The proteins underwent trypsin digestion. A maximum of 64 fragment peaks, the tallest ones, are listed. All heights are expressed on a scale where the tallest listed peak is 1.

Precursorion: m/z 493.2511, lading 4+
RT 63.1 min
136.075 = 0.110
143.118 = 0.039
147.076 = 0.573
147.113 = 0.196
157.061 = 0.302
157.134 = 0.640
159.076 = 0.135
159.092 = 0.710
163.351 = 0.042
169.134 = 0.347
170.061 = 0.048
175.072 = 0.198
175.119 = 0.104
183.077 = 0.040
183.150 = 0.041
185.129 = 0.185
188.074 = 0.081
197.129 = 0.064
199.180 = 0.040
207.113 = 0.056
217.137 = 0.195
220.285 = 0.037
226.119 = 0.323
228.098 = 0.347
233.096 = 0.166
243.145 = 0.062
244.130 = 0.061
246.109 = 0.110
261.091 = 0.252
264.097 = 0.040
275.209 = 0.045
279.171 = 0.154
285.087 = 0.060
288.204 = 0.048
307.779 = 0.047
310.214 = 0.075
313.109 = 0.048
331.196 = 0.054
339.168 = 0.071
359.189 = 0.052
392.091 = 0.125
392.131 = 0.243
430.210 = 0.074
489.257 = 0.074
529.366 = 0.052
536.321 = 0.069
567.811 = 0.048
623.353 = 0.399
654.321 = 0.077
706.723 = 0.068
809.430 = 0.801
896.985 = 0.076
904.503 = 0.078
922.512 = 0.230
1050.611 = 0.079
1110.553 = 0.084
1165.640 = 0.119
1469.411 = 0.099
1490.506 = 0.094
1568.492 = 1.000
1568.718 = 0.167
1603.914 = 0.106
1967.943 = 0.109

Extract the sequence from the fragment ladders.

Precursor record: m/z 493.2511 | charge 4+ | neutral mass 1968.975 Da.

We read the y series from the C-terminus, starting from water plus a proton (19.018):
y1 147.113: +128.095 = K
y2 275.209: +128.096 = K
y4 536.321: +261.112 = a gap, perhaps F + N
y5 623.353: +87.032 = S
y6 809.430: +186.077 = W
y7 922.512: +113.082 = L/I
y8 1050.611: +128.099 = K
y9 1165.640: +115.029 = D
Gap between the last y ion and the whole peptide (MH+): 804.34 = residues left unassigned

The b-ion series, read from the N-terminus, with a start of 1.007 (one proton):
b2 175.072: +174.065 = possibly S + S
b3 246.109: +71.037 = A
b4 359.189: +113.080 = L/I

From b 359.189, y 1165.640 and the neutral mass: 446.16 = residues left unassigned

What the steps support is <174.065>AL<446.16>DKLWS<261.112>KK; they leave the rest open. L = Leu or Ile.

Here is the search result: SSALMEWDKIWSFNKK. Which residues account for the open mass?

- SS: calculated 174.064, observed 174.065
- MEW: calculated 446.162, observed 446.16
- FN: calculated 261.111, observed 261.112
Its calculated mass is 1968.977 Da, and the precursor gives 1968.975.

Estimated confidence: very strong
Fragment matches: {"y1": 147.113, "y2": 275.209, "y4": 536.321, "y5": 623.353, "y6": 809.430, "y7": 922.512, "y8": 1050.611, "y9": 1165.640, "b2": 175.072, "b3": 246.109, "b4": 359.189, "y7-H2O": 904.503, "b2-H2O": 157.061, "b3-H2O": 228.098, "a2": 147.076, "a4": 331.196, "int. AL-CO": 157.134, "int. SA": 159.076, "int. AL": 185.129, "int. ME-CO": 233.096, "int. NK": 243.145, "int. DK": 244.130, "int. ME": 261.091, "int. WDK": 430.210, "Imm-W": 159.092}